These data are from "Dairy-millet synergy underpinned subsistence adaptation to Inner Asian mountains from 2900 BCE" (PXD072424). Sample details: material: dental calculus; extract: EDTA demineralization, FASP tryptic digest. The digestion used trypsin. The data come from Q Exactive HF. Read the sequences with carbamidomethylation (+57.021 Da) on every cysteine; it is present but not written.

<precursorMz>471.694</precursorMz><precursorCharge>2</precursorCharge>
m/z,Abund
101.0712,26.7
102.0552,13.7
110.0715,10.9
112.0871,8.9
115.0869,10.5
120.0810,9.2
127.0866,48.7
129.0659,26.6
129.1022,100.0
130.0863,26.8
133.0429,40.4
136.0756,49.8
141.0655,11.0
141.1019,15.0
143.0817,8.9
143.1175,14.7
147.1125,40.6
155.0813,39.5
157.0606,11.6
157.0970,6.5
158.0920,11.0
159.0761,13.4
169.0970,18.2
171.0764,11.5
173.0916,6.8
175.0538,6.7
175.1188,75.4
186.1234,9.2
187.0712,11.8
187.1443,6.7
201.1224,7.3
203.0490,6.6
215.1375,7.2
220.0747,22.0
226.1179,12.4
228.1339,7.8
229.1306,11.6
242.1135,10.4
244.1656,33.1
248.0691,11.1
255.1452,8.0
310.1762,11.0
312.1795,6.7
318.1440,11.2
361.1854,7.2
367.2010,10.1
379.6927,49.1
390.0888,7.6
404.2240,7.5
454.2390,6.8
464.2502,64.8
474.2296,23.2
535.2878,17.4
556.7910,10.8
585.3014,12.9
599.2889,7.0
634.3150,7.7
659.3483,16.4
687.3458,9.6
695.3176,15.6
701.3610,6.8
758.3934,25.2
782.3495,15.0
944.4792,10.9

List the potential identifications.
CSCAPGYK
Match probability: 99%
Runners-up: none

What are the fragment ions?
y1 at 147.1125; y2 at 310.1762; y3 at 367.2010; y4 at 464.2502; y5 at 535.2878; y6 at 695.3176; y7 at 782.3495; b2 at 248.0691; y1-H2O at 129.1022; y1-NH3 at 130.0863; b3-H2O at 390.0888; a1 at 133.0429; a2 at 220.0747; int(APG) at 226.1179; int(PGY) at 318.1440; Y immonium at 136.0756

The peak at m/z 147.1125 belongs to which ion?
You are looking at y1 at m/z 147.1125, which corresponds to the last residue (K), charge 1+.